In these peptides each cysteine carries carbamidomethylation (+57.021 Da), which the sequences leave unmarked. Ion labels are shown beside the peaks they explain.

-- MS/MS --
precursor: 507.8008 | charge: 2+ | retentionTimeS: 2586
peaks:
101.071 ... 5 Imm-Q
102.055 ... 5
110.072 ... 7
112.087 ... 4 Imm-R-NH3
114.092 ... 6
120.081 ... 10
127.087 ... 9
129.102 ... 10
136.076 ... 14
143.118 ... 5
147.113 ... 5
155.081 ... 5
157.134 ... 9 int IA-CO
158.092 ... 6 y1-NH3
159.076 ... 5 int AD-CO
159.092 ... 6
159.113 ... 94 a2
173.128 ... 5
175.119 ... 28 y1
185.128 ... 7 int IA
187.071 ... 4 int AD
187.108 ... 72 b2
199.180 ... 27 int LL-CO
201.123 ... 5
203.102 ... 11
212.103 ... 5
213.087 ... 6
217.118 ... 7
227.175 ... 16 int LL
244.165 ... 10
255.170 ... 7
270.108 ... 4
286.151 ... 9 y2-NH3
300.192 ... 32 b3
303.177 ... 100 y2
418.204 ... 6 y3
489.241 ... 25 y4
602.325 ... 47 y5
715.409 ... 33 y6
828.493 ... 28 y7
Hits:
1. SVLLIADQR, 0.99
PTMs: none
Formula: C44H79N13O14
Monoisotopic mass: 1013.5869 Da
Error: +0.1 ppm
Matched intensity: 80%
Protein: TPM domain-containing protein (Synpcc7942_1090, Q31P99)
Species: Synechococcus elongatus
Measured neutral mass: 1013.587 Da

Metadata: The sample derives from Synechococcus elongatus PCC 7942 = FACHB-805. Proteolysis was carried out with trypsin. Data acquired on Q Exactive.